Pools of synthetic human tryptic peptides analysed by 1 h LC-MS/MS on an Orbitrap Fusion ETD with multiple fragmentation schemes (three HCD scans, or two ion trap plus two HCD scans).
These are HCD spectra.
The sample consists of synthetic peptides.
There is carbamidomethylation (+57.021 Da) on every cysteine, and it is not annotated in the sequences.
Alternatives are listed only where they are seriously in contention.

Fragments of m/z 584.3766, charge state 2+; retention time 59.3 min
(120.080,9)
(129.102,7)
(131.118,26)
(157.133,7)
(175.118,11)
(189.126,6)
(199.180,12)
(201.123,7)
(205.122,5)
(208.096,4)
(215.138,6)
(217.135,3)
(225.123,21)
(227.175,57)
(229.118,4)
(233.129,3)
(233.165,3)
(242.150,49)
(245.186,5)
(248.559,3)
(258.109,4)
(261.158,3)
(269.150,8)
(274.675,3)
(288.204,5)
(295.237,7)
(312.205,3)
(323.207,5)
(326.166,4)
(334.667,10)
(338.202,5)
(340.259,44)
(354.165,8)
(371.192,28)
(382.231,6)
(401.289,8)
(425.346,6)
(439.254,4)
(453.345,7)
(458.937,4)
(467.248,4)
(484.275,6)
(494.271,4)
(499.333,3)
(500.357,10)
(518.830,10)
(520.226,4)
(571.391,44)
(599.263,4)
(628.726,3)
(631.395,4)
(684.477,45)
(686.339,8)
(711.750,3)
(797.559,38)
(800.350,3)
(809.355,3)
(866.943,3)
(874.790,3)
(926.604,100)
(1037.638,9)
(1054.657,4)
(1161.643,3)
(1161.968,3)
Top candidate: LQELLAVLLR [near certain]
Modifications: none; Elemental formula: C54H98N14O14; Monoisotopic mass: 1166.7387 Da; Error: -0.0 ppm; Order not fixed by the main ion series: none
Labelled peaks: 175.118: y1 | 199.180: LL-CO internal | 225.123: b2-NH3 | 227.175: LL internal | 242.150: b2 | 258.109: QE internal | 288.204: y2 | 354.165: b3-NH3 | 371.192: b3 | 401.289: y3 | 467.248: b4-NH3 | 484.275: b4 | 500.357: y4 | 518.830: y9-H2O++ | 571.391: y5 | 684.477: y6 | 797.559: y7 | 926.604: y8 | 1037.638: y9-NH3 | 1054.657: y9